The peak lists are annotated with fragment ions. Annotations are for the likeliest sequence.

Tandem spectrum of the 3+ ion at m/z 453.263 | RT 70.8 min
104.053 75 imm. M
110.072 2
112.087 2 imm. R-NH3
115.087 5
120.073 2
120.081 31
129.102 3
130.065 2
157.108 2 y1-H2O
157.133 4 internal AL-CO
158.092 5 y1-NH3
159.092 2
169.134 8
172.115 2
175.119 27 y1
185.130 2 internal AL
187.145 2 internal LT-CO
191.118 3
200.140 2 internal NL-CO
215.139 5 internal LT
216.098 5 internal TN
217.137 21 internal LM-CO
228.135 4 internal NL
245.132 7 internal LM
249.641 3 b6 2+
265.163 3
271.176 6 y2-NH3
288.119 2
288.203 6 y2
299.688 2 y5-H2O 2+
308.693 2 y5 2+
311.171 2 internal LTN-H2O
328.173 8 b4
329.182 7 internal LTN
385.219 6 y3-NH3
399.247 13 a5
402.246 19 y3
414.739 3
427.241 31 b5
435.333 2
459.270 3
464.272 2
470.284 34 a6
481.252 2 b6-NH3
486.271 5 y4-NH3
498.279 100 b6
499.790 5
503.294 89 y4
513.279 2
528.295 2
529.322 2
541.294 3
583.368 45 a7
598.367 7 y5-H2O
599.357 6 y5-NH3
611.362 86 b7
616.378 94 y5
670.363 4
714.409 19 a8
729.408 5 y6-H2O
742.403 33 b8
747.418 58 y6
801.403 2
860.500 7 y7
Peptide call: RGGGVALMLTNLR
Confidence: 65%
Other contenders: RGGGVALMLTNIR (35%)

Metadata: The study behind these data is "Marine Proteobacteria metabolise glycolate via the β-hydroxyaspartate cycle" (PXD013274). The sample was obtained from Paracoccus denitrificans PD1222. Peptides were produced with trypsin as the protease. Acquisition instrument: Q Exactive.